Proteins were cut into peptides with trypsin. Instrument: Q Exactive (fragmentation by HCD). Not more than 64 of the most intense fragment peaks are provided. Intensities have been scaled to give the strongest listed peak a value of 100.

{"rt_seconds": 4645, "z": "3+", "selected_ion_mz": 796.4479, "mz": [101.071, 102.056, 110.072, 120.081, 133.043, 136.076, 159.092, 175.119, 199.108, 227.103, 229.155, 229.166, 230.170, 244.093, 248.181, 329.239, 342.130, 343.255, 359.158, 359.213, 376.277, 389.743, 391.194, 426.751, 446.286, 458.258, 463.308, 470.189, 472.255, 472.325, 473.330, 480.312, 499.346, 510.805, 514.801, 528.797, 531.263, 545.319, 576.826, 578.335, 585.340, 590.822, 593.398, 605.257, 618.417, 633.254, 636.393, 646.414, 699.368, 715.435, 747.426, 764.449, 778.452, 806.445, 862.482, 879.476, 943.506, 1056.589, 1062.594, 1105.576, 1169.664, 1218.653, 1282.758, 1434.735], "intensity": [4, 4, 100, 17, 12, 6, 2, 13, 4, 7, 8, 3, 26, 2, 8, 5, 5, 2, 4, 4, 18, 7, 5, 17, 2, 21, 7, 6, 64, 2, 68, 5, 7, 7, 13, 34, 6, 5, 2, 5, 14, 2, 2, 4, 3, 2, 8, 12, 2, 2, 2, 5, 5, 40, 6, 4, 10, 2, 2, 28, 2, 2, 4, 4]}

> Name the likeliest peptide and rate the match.
[+229.1629]-VLGFC[+57.0215]HLLLPEDQYPK[+229.1629] (confidence 99%)

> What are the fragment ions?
{"101.071": "immonium Q", "102.056": "immonium E", "110.072": "immonium H", "120.081": "immonium F", "133.043": "immonium C(cam)", "136.076": "immonium Y", "199.108": "int PE-CO", "227.103": "int PE", "230.170": "intact tag", "244.093": "int DQ", "329.239": "b1", "342.130": "int PED", "376.277": "y1", "470.189": "int PEDQ", "472.255": "b6++", "473.330": "y2", "499.346": "b3", "528.797": "b7++", "585.340": "b8++", "618.417": "a4", "633.254": "int PEDQY", "636.393": "y3", "646.414": "b4", "747.426": "y4-NH3", "764.449": "y4", "778.452": "a5", "806.445": "b5", "879.476": "y5", "943.506": "b6", "1056.589": "b7", "1105.576": "y7", "1169.664": "b8", "1218.653": "y8", "1282.758": "b9"}

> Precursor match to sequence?
The error is +3.9 ppm, given a calculated m/z of 796.4448.

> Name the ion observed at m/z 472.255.
m/z 472.255 is due to b6++, that is, the first 6 residues (VLGFCH), charge 2+.

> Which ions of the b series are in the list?
b1, b3, b4, b5, b6, b7, b8 and b9.